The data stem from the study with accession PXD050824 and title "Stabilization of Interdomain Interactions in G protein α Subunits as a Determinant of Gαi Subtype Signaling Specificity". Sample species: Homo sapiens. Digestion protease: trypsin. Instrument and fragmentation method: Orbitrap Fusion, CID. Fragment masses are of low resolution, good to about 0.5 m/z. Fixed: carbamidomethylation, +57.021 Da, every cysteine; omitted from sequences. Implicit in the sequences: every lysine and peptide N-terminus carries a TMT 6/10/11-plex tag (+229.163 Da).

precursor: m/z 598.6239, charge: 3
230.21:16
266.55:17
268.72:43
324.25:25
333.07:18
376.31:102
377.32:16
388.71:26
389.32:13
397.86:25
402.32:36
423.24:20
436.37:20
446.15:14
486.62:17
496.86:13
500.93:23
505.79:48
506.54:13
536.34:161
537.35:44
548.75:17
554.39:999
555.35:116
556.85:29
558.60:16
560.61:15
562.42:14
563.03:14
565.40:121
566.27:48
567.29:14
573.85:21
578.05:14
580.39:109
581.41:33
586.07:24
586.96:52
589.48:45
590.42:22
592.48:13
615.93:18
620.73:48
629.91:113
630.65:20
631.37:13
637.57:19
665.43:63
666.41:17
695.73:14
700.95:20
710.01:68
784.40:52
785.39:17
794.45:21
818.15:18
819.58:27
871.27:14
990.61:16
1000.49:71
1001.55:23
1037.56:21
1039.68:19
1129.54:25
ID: VFSNYCEECK (0.95)
Modifications: only the fixed ones | Monoisotopic mass: 1792.8530 Da | Intensity explained: 30% | Bonds covered: 4 of 9 | Protein's organism: Homo sapiens | Observed mass: 1792.850 Da | Residues the ladder does not order: V1-C6
Ion assignments: y2^2 = 268.72, y1 = 376.31, y1 iso1 = 377.32, y4^2 = 397.86, b6^2 = 500.93, y2 = 536.34, y2 iso1 = 537.35, b7^2 = 565.40, b8^2 = 629.91, y3 = 665.43, y3 iso1 = 666.41, b9-H2O^2 = 700.95, b9^2 = 710.01, y4 = 794.45, b6 = 1000.49, b6 iso1 = 1001.55, b7 = 1129.54